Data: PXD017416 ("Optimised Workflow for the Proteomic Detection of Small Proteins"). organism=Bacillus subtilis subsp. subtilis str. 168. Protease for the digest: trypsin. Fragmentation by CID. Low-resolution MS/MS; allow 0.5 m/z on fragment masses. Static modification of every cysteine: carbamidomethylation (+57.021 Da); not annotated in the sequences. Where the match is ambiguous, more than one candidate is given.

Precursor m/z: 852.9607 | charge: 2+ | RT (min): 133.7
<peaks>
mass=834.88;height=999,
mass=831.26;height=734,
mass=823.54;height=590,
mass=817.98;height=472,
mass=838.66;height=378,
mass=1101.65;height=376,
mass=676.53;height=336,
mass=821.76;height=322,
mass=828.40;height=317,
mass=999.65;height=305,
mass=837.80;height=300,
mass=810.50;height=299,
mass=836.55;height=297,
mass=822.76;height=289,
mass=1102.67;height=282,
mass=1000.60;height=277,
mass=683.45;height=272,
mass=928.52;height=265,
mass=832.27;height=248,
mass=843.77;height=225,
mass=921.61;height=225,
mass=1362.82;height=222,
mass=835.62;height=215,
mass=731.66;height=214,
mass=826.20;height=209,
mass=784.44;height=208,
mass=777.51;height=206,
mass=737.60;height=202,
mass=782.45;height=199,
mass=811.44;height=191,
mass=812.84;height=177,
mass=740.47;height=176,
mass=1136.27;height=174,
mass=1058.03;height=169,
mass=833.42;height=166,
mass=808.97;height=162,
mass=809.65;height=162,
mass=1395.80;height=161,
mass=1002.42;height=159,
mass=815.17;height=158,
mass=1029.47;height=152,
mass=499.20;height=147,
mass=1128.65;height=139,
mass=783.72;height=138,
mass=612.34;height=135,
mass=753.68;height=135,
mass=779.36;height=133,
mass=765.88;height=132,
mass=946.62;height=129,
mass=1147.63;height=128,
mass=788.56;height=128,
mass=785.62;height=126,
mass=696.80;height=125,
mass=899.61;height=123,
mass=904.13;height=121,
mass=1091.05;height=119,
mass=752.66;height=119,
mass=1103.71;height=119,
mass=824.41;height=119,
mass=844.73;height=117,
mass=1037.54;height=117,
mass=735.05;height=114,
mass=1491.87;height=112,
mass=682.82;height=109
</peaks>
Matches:
1. [Carbamyl]-DAVLGLATGSTPVGLYK (prob. 40%)
2. something else (prob. 60%)
Assigned peaks: 676.53 (y6), 777.51 (y7), 921.61 (y9), 499.20 (b5), 612.34 (b6), 683.45 (b7), 784.44 (b8), 928.52 (b10), 1029.47 (b11), 1395.80 (b15), 823.54 (b9-H2O), 785.62 (b8 13C), 824.41 (b9-H2O 13C)